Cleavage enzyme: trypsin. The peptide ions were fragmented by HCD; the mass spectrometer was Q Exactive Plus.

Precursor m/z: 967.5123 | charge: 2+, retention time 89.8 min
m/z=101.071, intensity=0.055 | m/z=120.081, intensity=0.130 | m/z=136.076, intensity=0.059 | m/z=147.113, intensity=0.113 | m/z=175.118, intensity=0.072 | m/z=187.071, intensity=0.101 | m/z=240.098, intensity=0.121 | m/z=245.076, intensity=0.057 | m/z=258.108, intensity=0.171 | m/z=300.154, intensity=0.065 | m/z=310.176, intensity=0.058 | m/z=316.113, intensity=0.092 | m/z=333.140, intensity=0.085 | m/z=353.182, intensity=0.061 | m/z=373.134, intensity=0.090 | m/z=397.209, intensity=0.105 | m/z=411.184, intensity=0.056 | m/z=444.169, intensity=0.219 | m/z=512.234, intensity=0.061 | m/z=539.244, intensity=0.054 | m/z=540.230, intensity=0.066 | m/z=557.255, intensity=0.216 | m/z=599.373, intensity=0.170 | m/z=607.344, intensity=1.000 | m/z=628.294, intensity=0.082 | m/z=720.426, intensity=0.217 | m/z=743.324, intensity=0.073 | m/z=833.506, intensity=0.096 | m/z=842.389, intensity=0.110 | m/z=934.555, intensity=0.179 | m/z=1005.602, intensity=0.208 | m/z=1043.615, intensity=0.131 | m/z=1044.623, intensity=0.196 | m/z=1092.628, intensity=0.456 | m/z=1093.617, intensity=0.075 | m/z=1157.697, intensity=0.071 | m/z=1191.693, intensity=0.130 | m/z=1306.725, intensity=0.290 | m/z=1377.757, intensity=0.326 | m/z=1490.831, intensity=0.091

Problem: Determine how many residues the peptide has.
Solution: Residues: 18.

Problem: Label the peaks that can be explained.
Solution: 101.071 immonium Q | 136.076 immonium Y | 147.113 y1 | 187.071 b2 | 240.098 internal-EQ-H2O | 245.076 internal-DE | 258.108 internal-EQ | 300.154 internal-LAD | 310.176 y2 | 316.113 b3 | 373.134 internal-DEQ | 397.209 y3 | 444.169 b4 | 539.244 b5-H2O | 540.230 b5-NH3 | 557.255 b5 | 607.344 y5 | 628.294 b6 | 720.426 y6 | 743.324 b7 | 833.506 y7 | 842.389 b8 | 934.555 y8 | 1005.602 y9 | 1092.628 y10 | 1191.693 y11 | 1306.725 y12 | 1377.757 y13 | 1490.831 y14

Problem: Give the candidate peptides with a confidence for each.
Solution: ADEQLADVSATLLPLSYK, probability 99%

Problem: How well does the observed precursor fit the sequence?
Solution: theoretical_mz=967.5095; error=+2.9 ppm.

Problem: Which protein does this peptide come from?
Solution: Ribosomal protein L13a (AXG93_406s1550, A0A176VC95), residues 190 to 207.